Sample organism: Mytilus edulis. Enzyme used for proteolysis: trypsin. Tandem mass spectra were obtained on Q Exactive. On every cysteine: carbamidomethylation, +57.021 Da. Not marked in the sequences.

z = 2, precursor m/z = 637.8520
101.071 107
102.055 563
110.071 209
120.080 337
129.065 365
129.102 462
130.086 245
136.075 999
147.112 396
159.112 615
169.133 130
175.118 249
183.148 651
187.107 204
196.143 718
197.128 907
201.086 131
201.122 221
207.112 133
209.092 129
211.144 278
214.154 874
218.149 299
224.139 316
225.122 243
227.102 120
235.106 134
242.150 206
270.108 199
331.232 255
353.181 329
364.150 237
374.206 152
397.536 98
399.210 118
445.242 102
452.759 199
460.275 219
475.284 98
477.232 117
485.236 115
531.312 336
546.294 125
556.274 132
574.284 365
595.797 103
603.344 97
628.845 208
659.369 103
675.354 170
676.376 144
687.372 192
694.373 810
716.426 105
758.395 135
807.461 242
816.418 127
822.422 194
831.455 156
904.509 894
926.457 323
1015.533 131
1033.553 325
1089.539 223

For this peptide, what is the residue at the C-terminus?
K (lysine).

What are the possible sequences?
QIEPIYAELAK (very high, 99%)

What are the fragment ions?
147.112 -> y1 | 218.149 -> y2 | 331.232 -> y3 | 460.275 -> y4 | 531.312 -> y5 | 694.373 -> y6 | 807.461 -> y7 | 904.509 -> y8 | 452.759 -> y8^2 | 1033.553 -> y9 | 242.150 -> b2 | 129.102 -> y1-H2O | 130.086 -> y1-NH3 | 201.122 -> y2-NH3 | 1015.533 -> y9-H2O | 224.139 -> b2-H2O | 225.122 -> b2-NH3 | 353.181 -> b3-H2O | 926.457 -> b8-H2O | 101.071 -> a1 | 214.154 -> a2 | 628.845 -> parent-H2O^2 | 183.148 -> internal PI-CO | 201.086 -> internal AE | 207.112 -> internal YA-CO | 209.092 -> internal EP-H2O | 211.144 -> internal PI | 227.102 -> internal EP | 235.106 -> internal YA | 364.150 -> internal YAE | 374.206 -> internal PIY | 445.242 -> internal PIYA | 477.232 -> internal IYAE | 574.284 -> internal PIYAE | 687.372 -> internal PIYAEL | 102.055 -> immonium E | 136.075 -> immonium Y

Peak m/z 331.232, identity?
The m/z 331.232 peak is y3, meaning the last 3 residues (LAK), charge 1+.

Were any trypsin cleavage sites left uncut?
None were missed.

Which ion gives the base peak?
Peak at m/z 136.075, assigned immonium Y: the immonium ion of tyrosine.